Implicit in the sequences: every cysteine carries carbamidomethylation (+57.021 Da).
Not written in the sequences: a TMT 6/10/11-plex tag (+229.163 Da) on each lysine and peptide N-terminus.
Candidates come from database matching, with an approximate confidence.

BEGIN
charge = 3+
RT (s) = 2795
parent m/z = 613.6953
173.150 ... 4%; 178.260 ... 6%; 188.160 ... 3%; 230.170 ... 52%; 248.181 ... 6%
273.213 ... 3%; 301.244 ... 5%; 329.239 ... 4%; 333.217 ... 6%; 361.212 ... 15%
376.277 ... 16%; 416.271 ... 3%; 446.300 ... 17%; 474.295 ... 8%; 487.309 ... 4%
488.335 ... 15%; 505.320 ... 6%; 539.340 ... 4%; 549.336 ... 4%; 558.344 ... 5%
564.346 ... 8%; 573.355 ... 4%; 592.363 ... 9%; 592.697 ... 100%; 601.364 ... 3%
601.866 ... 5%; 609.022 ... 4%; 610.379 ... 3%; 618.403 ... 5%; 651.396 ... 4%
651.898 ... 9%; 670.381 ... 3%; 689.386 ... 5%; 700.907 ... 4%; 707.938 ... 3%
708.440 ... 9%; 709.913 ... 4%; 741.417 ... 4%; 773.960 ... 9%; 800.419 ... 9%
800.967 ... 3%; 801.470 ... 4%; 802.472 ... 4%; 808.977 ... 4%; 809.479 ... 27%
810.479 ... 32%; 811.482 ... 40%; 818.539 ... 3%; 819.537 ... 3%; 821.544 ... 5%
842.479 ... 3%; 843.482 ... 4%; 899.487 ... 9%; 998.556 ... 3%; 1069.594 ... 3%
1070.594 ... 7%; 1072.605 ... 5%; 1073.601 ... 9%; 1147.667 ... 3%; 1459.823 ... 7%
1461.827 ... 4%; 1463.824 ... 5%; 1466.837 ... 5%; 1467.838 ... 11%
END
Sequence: MIM[Oxidation]QDKLEK - 99%
Elemental formula: C72[13C]12H146N15[15N]3O22S2 | Theoretical neutral mass: 1838.0614 Da | Mass error: +1.4 ppm | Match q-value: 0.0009 | Order taken from the database: M3-D5
Interpreted peaks: 376.277 (y1 +K), 505.320 (y2 +E), 618.403 (y3 +L), 488.335 (y4(2+) +K), 361.212 (b1 +M), 474.295 (b2 +I), 487.309 (y2-18), 800.419 (b5-64), 333.217 (a1), 446.300 (a2), 592.363 (parent-64(3+)), 230.170 (tag ion)

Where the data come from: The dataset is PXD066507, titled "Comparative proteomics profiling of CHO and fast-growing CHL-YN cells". Sample from Cricetulus griseus. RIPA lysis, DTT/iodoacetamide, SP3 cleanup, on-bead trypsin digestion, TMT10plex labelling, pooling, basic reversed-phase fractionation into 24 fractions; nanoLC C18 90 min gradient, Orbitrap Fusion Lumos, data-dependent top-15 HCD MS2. Sample conditions: tmt channels: CHO-K1-IgG cells, CHL-YN-IgG cells, lung tissue (triplicates); fraction: 24. Proteolysis was carried out with trypsin. Spectra from Orbitrap Fusion Lumos, fragmentation method HCD.